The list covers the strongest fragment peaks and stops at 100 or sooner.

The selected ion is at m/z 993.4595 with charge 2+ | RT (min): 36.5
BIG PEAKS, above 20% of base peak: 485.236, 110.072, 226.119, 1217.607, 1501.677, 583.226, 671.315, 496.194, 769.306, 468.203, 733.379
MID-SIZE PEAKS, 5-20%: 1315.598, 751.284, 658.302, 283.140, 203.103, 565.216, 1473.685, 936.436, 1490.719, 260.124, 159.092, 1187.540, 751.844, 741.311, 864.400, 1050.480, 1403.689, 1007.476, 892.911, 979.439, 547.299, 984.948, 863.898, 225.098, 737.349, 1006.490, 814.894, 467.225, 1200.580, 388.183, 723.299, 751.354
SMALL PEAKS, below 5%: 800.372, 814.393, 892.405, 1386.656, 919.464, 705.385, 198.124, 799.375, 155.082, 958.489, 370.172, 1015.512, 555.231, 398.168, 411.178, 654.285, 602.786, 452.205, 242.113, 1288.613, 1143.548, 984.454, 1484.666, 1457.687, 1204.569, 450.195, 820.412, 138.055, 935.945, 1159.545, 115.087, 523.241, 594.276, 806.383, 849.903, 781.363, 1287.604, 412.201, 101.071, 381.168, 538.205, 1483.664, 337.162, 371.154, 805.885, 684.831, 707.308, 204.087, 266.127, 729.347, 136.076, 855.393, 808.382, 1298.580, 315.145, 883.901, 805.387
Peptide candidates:
1. DGWHSWPIAHQWPQGPS (confidence 99%)
Modifications: none; Monoisotopic mass: 1984.8969 Da; Protein match: Hemopexin (HPX, P02790); Residues: 290-306; Taxon: Homo sapiens; Residues whose order the peaks leave open: G2-W3, P7-I8, P16-S17
Annotated peaks: {"y2": 203.10, "y3": 260.12, "y4": 388.18, "y5": 485.24, "y6": 671.32, "y7": 799.38, "y8": 936.44, "y9": 1007.48, "y11": 1217.61, "y12": 1403.69, "y13": 1490.72, "y14²⁺": 814.39, "y16²⁺": 935.95, "b4": 496.19, "b5": 583.23, "b6": 769.31, "b8": 979.44, "b9": 1050.48, "b10": 1187.54, "b10²⁺": 594.28, "b11": 1315.60, "b11²⁺": 658.30, "b12": 1501.68, "b14²⁺": 863.90, "b15²⁺": 892.41, "y3-H2O": 242.11, "y4-H2O": 370.17, "y4-NH3": 371.15, "y5-H2O": 467.23, "y6-NH3": 654.29, "y7-H2O": 781.36, "y11-NH3": 1200.58, "y12-NH3": 1386.66, "y13-NH3": 1473.69, "y13-NH3²⁺": 737.35, "y14-H2O²⁺": 805.39, "y14-NH3²⁺": 805.89, "b5-H2O": 565.22, "b11-NH3": 1298.58, "b12-H2O": 1483.66, "b14-NH3²⁺": 855.39, "b15-NH3²⁺": 883.90, "a4": 468.20, "a5": 555.23, "a6": 741.31, "a10": 1159.55, "a11": 1287.60, "prec-H2O²⁺": 984.45, "prec-NH3²⁺": 984.95, "int GP": 155.08, "int PQ-CO": 198.12, "int HS": 225.10, "int PQ": 226.12, "int HQ": 266.13, "int PQG": 283.14, "int QW": 315.15, "int AHQ": 337.16, "int GWH": 381.17, "int WHS": 411.18, "int QWP": 412.20, "int HQW": 452.21, "int AHQW": 523.24, "int PIAHQ": 547.30, "int PIAHQW": 733.38, "immonium Q": 101.07, "immonium H": 110.07, "immonium W": 159.09, "y14-NH3²⁺ M+1": 806.38, "y14²⁺ M+1": 814.89, "b14²⁺ M+1": 864.40, "b15²⁺ M+1": 892.91, "a11 M+1": 1288.61, "b12-H2O M+1": 1484.67}

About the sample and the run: The sample is from Homo sapiens. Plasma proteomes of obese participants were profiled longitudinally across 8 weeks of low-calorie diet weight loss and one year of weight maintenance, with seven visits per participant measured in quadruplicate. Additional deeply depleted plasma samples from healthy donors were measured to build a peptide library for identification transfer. The sample: material: blood plasma. Fragmentation used: HCD.